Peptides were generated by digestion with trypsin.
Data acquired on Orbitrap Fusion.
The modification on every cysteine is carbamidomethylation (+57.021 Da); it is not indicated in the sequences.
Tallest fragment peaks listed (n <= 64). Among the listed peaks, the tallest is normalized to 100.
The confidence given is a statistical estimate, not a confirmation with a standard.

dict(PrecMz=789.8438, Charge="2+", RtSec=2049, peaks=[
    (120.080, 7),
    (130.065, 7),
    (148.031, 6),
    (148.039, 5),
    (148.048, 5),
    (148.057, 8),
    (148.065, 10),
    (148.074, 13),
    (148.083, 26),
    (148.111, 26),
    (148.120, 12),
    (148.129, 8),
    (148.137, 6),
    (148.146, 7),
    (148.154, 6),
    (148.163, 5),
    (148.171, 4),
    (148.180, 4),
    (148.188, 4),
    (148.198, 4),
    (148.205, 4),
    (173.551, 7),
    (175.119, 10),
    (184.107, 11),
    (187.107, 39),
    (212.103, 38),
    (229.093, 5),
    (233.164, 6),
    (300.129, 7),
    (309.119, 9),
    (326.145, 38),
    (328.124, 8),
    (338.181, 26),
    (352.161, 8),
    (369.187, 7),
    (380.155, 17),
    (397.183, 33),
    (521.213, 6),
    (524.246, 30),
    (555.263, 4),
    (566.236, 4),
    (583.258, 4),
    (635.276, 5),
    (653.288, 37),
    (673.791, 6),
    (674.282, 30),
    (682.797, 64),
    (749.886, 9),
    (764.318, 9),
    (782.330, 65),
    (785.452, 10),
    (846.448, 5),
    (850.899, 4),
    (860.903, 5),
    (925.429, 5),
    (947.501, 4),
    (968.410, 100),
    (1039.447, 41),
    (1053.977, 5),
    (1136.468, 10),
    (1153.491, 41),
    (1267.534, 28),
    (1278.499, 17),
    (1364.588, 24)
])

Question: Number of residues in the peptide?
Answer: Its length is 13 residues.

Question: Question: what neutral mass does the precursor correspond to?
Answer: First m/z − 1.00728, then × 2: 1577.673 Da.

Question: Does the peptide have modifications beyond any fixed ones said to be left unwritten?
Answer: Negative.

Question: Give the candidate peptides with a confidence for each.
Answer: DVPNNAWEEGEYR
Match confidence: confident
Other contenders: n/a

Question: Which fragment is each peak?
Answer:
175.119  y1
184.107  internal-PN-CO
187.107  a2
212.103  internal-PN
229.093  internal-NN
300.129  internal-NNA
326.145  internal-PNN
338.181  y2
397.183  internal-PNNA
524.246  y4
583.258  internal-PNNAW
635.276  y5-H2O
653.288  y5
673.791  y11-H2O++
674.282  y11-NH3++
682.797  y11++
764.318  y6-H2O
782.330  y6
968.410  y7
1039.447  y8
1136.468  y9-NH3
1153.491  y9
1267.534  y10
1364.588  y11

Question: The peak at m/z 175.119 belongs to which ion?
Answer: Peak at m/z 175.119, assigned y1: the last residue (R), charge 1+.

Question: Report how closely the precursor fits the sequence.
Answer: By calculation the m/z is 789.8446, which means an error of -1.0 ppm.